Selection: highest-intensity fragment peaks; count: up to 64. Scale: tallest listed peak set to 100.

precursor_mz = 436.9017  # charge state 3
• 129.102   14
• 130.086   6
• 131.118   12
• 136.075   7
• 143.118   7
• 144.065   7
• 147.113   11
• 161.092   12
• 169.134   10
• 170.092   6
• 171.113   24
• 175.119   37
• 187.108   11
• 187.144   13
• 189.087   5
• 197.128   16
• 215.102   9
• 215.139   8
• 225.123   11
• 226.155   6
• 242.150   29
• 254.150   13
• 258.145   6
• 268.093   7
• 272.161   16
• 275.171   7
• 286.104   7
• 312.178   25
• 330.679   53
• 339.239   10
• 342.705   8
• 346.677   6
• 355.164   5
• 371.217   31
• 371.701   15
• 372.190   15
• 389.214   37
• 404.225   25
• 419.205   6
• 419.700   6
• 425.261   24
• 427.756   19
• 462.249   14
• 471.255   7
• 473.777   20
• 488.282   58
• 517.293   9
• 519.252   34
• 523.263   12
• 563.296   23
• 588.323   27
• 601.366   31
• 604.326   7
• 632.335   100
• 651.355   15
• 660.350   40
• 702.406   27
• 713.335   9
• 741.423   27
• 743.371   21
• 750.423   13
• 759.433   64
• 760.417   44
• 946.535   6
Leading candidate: TSSSPVVKSFNR (probable)
Mods: none
Precursor error: -0.1 ppm
Matched intensity: 12%
Bond coverage: 8 of 11
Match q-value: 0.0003
Precursor neutral mass: 1307.683 Da
Peak annotations: 161.092: a2, 175.119: y1, 189.087: b2, 419.205: y3-NH3, 473.777: y8^2, 517.293: y9^2, 523.263: y4, 604.326: y11^2, 651.355: y5, 750.423: y6, 946.535: y8

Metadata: Sample conditions: organism: Saccharomyces cerevisiae. enzyme=trypsin. Note that fragmentation was by HCD.